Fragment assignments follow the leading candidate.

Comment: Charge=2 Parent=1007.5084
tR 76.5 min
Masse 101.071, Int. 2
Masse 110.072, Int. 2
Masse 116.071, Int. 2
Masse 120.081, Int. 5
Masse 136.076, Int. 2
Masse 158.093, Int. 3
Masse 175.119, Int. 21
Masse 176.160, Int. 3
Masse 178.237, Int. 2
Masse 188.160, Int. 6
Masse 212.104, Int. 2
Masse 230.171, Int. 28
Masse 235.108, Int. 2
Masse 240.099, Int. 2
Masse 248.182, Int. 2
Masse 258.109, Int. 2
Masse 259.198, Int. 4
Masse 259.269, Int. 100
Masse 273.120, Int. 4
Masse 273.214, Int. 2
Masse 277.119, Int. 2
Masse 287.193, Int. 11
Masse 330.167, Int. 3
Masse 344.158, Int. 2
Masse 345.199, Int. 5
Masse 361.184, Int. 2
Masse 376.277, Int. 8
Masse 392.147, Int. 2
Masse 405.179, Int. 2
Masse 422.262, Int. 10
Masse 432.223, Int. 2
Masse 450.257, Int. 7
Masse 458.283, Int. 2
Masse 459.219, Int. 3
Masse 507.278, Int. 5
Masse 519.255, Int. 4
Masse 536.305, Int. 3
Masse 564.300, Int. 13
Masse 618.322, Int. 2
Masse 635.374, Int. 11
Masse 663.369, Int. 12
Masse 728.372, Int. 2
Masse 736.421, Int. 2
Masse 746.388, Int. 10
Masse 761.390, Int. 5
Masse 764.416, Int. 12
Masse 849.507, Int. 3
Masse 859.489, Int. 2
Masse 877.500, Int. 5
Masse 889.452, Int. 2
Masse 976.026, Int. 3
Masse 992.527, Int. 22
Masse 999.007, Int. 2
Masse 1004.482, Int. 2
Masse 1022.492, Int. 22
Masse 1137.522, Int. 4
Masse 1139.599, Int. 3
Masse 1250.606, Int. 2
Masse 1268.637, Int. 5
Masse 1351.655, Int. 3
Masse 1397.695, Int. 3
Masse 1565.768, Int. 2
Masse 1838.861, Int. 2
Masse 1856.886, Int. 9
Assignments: y1 at 175.12, y3 at 361.18, y4 at 432.22, y5 at 519.26, y6 at 618.32, y7 at 746.39, y9 at 1022.49, y10 at 1137.52, y11 at 1250.61, y12 at 1351.66, b1 at 287.19, b2 at 450.26, b3 at 507.28, b4 at 564.30, b5 at 663.37, b6 at 764.42, b7 at 877.50, b8 at 992.53, b9 at 1139.60, b10 at 1268.64, y1-NH3 at 158.09, y2-NH3 at 273.12, y3-NH3 at 344.16, y7-H2O at 728.37, y9-H2O at 1004.48, b7-H2O at 859.49, b13-NH3 at 1565.77, a1 at 259.20, a2 at 422.26, a4 at 536.31, a5 at 635.37, a6 at 736.42, a7 at 849.51, precursor-NH3++ at 999.01, int. EQ-H2O at 240.10, int. EQ at 258.11, int. FE at 277.12, int. TID at 330.17, int. DFE at 392.15, int. FEQ at 405.18, Q immonium at 101.07, F immonium at 120.08, Y immonium at 136.08, whole tag at 230.17
Possible sequences:
#1 (+229.16)-GYGGVTIDFEQVSAADR, probability 99%
Modified residues: a TMT 6/10/11-plex tag on the N-terminus; Cleavages seen: 15 of 16; Species: Bacillus subtilis; Residues whose order the peaks leave open: A15-D16

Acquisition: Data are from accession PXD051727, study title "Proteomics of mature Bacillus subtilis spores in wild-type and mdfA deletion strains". Organism of origin: Bacillus subtilis PY79. Recorded for this sample: strain: PY79; material: mature spores; extract: high pH reversed-phase peptide fraction; fraction: 3. The digest was prepared with trypsin. The instrument used was Orbitrap Fusion.